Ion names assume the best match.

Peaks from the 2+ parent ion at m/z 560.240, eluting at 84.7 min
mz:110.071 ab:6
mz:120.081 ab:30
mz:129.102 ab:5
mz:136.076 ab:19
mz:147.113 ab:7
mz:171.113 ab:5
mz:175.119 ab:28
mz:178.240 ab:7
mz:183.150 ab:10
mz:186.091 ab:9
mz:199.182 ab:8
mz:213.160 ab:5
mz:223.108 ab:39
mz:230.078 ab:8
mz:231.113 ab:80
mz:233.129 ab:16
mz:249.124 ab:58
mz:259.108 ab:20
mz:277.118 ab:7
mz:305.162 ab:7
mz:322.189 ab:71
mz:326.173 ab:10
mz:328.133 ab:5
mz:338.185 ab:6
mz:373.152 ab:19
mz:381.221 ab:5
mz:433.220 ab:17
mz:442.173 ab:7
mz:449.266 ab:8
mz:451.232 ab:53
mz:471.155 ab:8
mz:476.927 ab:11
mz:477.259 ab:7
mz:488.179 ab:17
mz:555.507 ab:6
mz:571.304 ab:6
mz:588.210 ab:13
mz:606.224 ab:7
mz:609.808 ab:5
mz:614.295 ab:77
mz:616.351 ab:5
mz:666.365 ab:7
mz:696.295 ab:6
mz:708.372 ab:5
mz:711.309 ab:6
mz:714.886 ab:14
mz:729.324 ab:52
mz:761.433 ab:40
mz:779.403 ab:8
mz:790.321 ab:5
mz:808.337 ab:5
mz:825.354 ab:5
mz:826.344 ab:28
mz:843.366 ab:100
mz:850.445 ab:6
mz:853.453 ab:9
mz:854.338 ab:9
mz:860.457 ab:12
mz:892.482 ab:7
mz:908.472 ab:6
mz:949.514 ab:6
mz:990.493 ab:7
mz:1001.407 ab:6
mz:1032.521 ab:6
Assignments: 120.081 = immonium F | 136.076 = immonium Y | 175.119 = y1 | 230.078 = ND internal | 249.124 = a2 | 259.108 = b2-H2O | 277.118 = b2 | 305.162 = y2-NH3 | 322.189 = y2 | 373.152 = b3-H2O | 433.220 = y3-H2O | 451.232 = y3 | 488.179 = b4-H2O | 614.295 = y4 | 711.309 = y5-H2O | 729.324 = y5 | 825.354 = y6-H2O | 826.344 = y6-NH3 | 843.366 = y6
Possible sequences: {"EFNDYEFR": "confident"}
Chemical formula: C51H66N12O17 | Monoisotopic mass: 1118.4669 Da | Matched intensity: 57% | Protein: Twitchin (unc-22, Q23551) | Residues: 5497-5504 | Precursor neutral mass: 1118.465 Da

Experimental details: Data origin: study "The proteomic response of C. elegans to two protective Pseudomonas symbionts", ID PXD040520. Sample from Caenorhabditis elegans. Sample details: material: whole body; genotype: wild type; treatment: Escherichia coli OP50 (control); time: 12 h post L4 (young adult); medium: peptone-free medium plates. The peptides come from proteins digested with trypsin. The spectra come from Orbitrap Fusion Lumos, and fragmentation was by HCD.